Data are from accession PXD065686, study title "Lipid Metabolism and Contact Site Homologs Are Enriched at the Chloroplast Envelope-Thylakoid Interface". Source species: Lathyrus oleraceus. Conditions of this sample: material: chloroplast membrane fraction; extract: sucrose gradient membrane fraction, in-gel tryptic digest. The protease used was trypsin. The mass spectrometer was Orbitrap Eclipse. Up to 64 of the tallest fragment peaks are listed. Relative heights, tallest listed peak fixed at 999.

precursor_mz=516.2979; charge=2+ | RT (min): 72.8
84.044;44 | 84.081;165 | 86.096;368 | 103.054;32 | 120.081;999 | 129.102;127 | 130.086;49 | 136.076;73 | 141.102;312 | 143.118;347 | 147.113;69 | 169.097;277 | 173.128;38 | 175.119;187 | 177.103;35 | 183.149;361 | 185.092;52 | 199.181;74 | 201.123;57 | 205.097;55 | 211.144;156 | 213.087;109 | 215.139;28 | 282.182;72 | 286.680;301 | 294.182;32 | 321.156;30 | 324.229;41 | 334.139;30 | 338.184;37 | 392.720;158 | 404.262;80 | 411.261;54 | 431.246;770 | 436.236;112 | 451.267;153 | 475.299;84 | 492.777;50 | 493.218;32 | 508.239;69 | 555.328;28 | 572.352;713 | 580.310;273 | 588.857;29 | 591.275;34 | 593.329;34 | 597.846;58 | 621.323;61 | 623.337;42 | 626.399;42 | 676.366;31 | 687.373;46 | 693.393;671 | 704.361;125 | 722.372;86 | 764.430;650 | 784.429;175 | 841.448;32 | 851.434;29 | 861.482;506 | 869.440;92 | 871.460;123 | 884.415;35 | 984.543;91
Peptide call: GIPALELYR (confidence 99%)
PTMs: none
Elemental formula: C48H78N12O13
Calculated mass: 1030.5811 Da
Bond coverage: 7 of 8
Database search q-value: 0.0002
Protein's organism: Pisum sativum
Measured neutral mass: 1030.581 Da
Interpreted peaks: 84.044 [E-H2O immonium], 86.096 [L/I immonium], 136.076 [Y immonium], 141.102 [int. PA-CO], 143.118 [a2], 169.097 [int. PA], 175.119 [y1], 183.149 [int. IP-CO], 211.144 [int. IP], 282.182 [int. IPA], 321.156 [y2-NH3], 338.184 [y2], 431.246 [y7++], 451.267 [y3], 580.310 [y4], 676.366 [y5-NH3], 687.373 [int. PALELY], 693.393 [y5], 764.430 [y6], 861.482 [y7]
Apparently also in the isolation window: KYSEITFPILSPDPATKR [z=4] - 404.262 [y3], 475.299 [y4], 508.239 [b4], 572.352 [y5], 621.323 [b5], 722.372 [b6], 784.429 [y7], 869.440 [b7], 871.460 [y8], 984.543 [y9]